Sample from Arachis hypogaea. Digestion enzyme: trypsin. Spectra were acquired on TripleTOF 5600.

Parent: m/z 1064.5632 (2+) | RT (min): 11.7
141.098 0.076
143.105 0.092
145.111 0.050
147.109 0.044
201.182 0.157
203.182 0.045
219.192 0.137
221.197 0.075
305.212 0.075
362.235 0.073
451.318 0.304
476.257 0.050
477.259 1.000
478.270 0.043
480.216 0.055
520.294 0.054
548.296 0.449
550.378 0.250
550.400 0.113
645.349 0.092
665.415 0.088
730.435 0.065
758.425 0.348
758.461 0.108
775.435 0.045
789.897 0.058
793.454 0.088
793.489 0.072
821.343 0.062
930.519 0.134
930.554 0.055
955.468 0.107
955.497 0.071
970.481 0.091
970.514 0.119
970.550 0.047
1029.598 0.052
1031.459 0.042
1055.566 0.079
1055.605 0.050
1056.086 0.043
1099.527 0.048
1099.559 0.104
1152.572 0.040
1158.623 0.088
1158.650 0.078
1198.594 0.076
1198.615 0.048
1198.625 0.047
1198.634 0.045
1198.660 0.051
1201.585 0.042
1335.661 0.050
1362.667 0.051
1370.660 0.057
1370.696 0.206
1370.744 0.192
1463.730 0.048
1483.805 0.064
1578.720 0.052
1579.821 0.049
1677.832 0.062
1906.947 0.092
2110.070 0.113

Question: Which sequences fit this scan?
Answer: (+304.21)-GDAPLPDEVHQDVK(+304.21), 99%

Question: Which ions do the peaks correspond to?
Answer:
* 477.259 = b2
* 548.296 = b3
* 758.425 = b5
* 451.318 = y1
* 550.378 = y2
* 1370.744 = y9
* 930.519 = y5
* 970.514 = b7
* 1099.559 = b8
* 645.349 = b4
* 665.415 = y3
* 1055.566 = precursor-H2O(2+)
* 1158.650 = y7
* 305.212 = intact tag
* 362.235 = b1
* 730.435 = a5
* 1483.805 = y10
* 1677.832 = b13
* 789.897 = b12(2+)
* 520.294 = a3
* 1029.598 = y6
* 1335.661 = b10
* 1463.730 = b11
* 1198.625 = b9

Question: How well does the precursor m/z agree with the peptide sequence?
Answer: The m/z should be 1064.5784 in theory, so the error is -14.2 ppm.

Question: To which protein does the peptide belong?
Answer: Ara h 8 allergen isoform (Ahy_Scaffold6g108211, B0YIU5), residues 123 to 136 (other genes whose proteins hold it: 1).

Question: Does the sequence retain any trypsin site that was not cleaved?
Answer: Zero.